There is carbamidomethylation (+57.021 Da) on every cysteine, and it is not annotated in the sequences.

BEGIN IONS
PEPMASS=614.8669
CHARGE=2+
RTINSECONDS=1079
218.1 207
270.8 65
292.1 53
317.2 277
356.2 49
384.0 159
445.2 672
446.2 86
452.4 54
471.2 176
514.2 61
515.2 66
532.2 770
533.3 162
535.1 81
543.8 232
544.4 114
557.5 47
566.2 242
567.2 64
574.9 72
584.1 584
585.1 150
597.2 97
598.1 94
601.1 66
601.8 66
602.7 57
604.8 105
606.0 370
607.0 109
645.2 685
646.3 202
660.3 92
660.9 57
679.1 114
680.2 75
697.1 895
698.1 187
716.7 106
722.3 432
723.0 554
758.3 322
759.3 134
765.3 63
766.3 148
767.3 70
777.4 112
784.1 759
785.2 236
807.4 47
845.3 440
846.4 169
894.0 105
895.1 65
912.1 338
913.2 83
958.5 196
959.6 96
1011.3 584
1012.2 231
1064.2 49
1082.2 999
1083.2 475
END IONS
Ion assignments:
* 697.1 = b7
* 532.2 = y5
* 784.1 = b8
* 645.2 = y6
* 445.2 = y4
* 1011.3 = b10
* 584.1 = b6
* 845.3 = y8
* 606.0 = p-H2O^2
* 912.1 = b9
* 758.3 = y7
* 317.2 = y3
* 566.2 = b6-H2O
* 785.2 = b8 13C
* 543.8 = y10^2
* 1012.2 = b10 13C
* 218.1 = y2
* 646.3 = y6 13C
* 958.5 = y9
* 698.1 = b7 13C
* 471.2 = b5
* 846.4 = y8 13C
* 533.3 = y5 13C
* 384.0 = b4
* 585.1 = b6 13C
* 766.3 = b8-H2O
* 759.3 = y7 13C
* 959.6 = y9 13C
* 446.2 = y4 13C
* 913.2 = b9 13C
* 515.2 = y5-NH3
* 514.2 = y5-H2O
* 356.2 = a4
Ranking:
1. AAQISLISQVAK | 0.99
Mods: none
Molecular formula: C54H97N15O17
Calculated mass: 1227.7187 Da
Mass error: +0.5 ppm
Bond coverage: 9 of 11
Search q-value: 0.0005

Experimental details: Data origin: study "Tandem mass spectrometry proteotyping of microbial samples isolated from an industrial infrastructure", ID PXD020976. The proteins had been digested by trypsin. Analysis was carried out on LTQ Orbitrap. Fragments were measured at unit resolution, so match them within 0.5 m/z.